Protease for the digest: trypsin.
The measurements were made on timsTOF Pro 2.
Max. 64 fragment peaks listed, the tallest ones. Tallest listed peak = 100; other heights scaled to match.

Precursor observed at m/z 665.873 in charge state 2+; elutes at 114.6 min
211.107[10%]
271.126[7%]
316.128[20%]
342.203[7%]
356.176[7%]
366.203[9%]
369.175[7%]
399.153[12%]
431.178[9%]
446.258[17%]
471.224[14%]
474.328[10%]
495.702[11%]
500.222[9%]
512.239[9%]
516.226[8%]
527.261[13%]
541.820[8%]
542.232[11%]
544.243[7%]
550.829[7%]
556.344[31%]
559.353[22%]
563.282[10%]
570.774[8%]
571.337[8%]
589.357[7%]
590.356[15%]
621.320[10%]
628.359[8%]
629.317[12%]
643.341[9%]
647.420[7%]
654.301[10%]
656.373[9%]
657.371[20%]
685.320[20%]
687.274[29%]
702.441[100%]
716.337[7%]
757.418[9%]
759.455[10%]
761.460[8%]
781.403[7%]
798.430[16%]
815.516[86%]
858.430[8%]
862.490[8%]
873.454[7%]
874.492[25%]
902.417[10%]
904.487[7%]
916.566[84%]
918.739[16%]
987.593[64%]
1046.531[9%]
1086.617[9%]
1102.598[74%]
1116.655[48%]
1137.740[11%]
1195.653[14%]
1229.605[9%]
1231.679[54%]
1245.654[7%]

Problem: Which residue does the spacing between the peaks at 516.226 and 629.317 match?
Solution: The peaks are 113.091 apart, matching leucine or isoleucine (L/I) with residue mass 113.084.

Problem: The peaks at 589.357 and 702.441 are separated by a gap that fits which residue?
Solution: That is a gap of 113.084, so it matches leucine or isoleucine (L/I) (residue mass 113.084).

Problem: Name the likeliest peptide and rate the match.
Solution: VDEATIIDILTK, 99%

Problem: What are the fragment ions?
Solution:
m/z 702.441: y6
m/z 815.516: y7
m/z 916.566: y8
m/z 987.593: y9
m/z 1231.679: y11
m/z 1116.655: y10
m/z 657.371: prec-17^2
m/z 629.317: b6
m/z 474.328: y4
m/z 571.337: y5-18
m/z 516.226: b5
m/z 589.357: y5
m/z 342.203: int. IID

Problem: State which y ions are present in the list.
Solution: y4, y5, y6, y7, y8, y9, y10 and y11.

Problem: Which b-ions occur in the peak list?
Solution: b5 and b6.

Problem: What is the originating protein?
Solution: Annexin A1 (ANXA1, P04083), residues 60 to 71.

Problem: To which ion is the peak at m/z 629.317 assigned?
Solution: m/z 629.317, ion b6, the first 6 residues (VDEATI), charge 1+.